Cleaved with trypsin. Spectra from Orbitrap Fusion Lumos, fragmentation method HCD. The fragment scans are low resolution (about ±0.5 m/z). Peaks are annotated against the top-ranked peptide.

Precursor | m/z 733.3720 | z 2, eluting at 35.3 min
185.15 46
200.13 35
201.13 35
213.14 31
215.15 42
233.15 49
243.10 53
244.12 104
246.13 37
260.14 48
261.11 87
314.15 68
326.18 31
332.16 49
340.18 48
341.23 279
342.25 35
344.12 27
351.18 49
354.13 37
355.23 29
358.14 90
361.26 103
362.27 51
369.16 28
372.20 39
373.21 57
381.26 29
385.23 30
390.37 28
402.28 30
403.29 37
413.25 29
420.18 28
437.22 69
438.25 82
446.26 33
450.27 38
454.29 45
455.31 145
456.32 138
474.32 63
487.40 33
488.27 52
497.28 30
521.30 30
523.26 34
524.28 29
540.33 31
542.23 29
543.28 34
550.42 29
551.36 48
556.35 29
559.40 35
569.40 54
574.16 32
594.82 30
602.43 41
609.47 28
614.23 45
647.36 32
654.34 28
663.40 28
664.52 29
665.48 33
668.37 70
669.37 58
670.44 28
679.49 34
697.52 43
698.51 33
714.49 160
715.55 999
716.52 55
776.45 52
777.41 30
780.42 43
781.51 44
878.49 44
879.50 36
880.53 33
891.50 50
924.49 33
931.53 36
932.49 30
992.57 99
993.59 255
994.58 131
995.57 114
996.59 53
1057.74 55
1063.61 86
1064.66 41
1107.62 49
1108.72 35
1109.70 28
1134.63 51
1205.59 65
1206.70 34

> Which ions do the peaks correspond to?
y3+ +GFK 351.18, y4+ +V 450.27, y7+ +VNL 776.45, y8+ +D 891.50, y9+ +T 992.57, y10+ +A 1063.61, y11+ +A 1134.63, y12+ +A 1205.59, b2+ +EM 261.11, b3+ +A 332.16, b4+ +A 403.29, b5+ +A 474.32, b2-H2O+ 243.10, b2-NH3+ 244.12, b3-H2O+ 314.15, b4-H2O+ 385.23, a2+ 233.15, y7+ isotope 777.41, y10+ isotope 1064.66, y12+ isotope 1206.70

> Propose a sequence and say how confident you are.
EMAAATDVNLVGFK - almost certain, 99%

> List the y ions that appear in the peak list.
y3, y4, y7, y8, y9, y10, y11 and y12.

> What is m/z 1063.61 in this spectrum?
m/z 1063.61 is y10+: the last 10 residues (ATDVNLVGFK), charge 1+.

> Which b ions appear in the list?
b2, b3, b4 and b5.